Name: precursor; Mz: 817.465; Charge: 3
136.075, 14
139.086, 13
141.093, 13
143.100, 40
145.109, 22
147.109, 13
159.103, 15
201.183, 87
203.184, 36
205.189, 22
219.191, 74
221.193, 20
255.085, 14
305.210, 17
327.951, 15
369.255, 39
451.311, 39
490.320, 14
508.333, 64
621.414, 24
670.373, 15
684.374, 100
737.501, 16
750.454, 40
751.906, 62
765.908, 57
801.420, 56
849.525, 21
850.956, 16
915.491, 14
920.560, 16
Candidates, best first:
* [iTRAQ8plex]-K[iTRAQ8plex]LENC[Carbamidomethyl]NYAVELGK[iTRAQ8plex] | 70%
* [iTRAQ8plex]-K[iTRAQ8plex]IENC[Carbamidomethyl]NYAVELGK[iTRAQ8plex] | 30%
Observed mass: 2449.373 Da
Peak assignments under the best match: 684.374 -> b(6)(2+); 508.333 -> y(2); 765.908 -> b(7)(2+); 801.420 -> b(8)(2+); 750.454 -> y(4); 369.255 -> b(1)(2+); 451.311 -> y(1); 621.414 -> y(3); 849.525 -> y(5); 305.210 -> tag ion; 920.560 -> y(6); 850.956 -> b(9)(2+); 737.501 -> b(1); 136.075 -> imm(Y); 490.320 -> b(3)(2+)

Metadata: Protein digestion was performed with trypsin. Instrument for these spectra: Q Exactive.